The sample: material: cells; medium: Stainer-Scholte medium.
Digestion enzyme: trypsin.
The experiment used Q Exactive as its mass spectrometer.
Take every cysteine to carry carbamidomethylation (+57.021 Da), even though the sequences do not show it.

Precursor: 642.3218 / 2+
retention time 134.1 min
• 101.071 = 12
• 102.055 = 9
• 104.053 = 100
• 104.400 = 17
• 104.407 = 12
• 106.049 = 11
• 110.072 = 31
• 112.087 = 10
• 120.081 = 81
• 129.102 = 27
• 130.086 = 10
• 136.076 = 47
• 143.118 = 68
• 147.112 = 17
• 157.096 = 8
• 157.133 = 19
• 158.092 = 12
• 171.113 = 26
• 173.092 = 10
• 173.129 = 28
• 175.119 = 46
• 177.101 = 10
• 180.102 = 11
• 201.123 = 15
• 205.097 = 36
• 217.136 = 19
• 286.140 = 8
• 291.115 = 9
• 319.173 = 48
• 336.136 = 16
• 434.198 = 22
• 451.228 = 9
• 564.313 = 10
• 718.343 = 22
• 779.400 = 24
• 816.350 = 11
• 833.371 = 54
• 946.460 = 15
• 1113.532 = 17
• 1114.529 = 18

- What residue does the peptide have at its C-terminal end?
  Arginine, symbol R.

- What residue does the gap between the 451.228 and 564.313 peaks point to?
  Here the gap is 113.085, a match for leucine or isoleucine (L/I) with its residue mass of 113.084.

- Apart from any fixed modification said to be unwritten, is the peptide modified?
  Modifications to report: none.

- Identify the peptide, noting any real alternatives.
  * AVGNYSQIFER (prob. 99%)

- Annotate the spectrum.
  y1+	175.12
y3+	451.23
y4+	564.31
y6+	779.40
y9+	1113.53
b2+	171.11
y1-NH3+	158.09
y3-NH3+	434.20
a2+	143.12
imm. Q	101.07
imm. E	102.06
imm. R-NH3	112.09
imm. F	120.08
imm. Y	136.08
y9+ iso1	1114.53

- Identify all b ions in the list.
  b2.

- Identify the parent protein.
  General L-amino acid-binding periplasmic protein AapJ (aapJ_1, A0ABR4R8J9), residues 304 to 314.